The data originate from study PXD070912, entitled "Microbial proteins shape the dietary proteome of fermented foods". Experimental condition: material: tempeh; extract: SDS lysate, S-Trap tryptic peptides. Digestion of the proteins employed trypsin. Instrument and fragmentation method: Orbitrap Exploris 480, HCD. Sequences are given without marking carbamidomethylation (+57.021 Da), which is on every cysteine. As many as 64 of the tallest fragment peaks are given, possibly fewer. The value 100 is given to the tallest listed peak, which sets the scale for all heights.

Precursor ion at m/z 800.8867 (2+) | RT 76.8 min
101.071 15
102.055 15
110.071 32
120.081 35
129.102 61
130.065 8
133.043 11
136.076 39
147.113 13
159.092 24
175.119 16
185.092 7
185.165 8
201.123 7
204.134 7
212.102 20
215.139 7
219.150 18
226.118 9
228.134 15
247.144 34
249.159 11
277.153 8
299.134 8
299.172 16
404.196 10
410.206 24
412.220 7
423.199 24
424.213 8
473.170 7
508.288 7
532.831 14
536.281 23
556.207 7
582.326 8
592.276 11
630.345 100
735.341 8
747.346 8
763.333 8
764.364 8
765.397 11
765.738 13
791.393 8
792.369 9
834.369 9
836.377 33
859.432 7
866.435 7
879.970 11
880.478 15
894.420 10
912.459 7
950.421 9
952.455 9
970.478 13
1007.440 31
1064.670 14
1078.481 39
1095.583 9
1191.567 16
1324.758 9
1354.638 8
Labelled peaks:
1078.481  y10
136.076  Y immonium
120.081  F immonium
247.144  b2
836.377  y7
110.071  H immonium
1007.440  y9
410.206  b3
219.150  a2
1191.567  y11
102.055  E immonium
592.276  internal PDIEH
765.397  b7
950.421  y8
792.369  p-NH3^2+
1354.638  y12
Best match: VFYLAGNPDIEHPE
Match probability: 0.90
PTMs: none
Molecular formula: C74H105N17O23
Calculated monoisotopic mass: 1599.7569 Da
Explained intensity: 36%
Precursor neutral mass: 1599.759 Da
Cleavage: one end was not made by the enzyme